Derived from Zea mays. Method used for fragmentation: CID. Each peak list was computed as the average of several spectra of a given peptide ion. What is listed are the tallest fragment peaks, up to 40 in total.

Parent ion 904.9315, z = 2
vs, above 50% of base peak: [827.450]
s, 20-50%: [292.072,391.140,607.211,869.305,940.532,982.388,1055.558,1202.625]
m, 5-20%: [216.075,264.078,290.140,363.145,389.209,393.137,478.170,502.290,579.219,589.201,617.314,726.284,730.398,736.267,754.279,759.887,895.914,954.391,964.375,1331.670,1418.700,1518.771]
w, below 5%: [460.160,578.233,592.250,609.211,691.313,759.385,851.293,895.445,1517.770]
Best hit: C[Carbamidomethyl]MVSEFDLPLDLVDR 99%
PTMs: carbamidomethylation on C1; Calculated monoisotopic mass: 1807.8485 Da; Cleavages seen: 12 of 14; Stretches of unproven order: C1-M2, D14-R15
Peak identities: 827.450 -> y7, 391.140 -> b3, 1055.558 -> y9, 1202.625 -> y10, 940.532 -> y8, 982.388 -> b8, 292.072 -> b2, 607.211 -> b5, 869.305 -> b7, 1418.700 -> y12, 589.201 -> b5-H2O, 754.279 -> b6, 478.170 -> b4, 617.314 -> y5, 895.914 -> p-H2O++, 264.078 -> a2, 502.290 -> y4, 389.209 -> y3, 363.145 -> a3, 964.375 -> b8-H2O, 1331.670 -> y11, 954.391 -> a8, 730.398 -> y6, 726.284 -> a6, 579.219 -> a5, 736.267 -> b6-H2O, 1518.771 -> y13 M+1, 759.887 -> y13++ M+1, 290.140 -> y2, 1517.770 -> y13, 460.160 -> b4-H2O, 759.385 -> y13++, 851.293 -> b7-H2O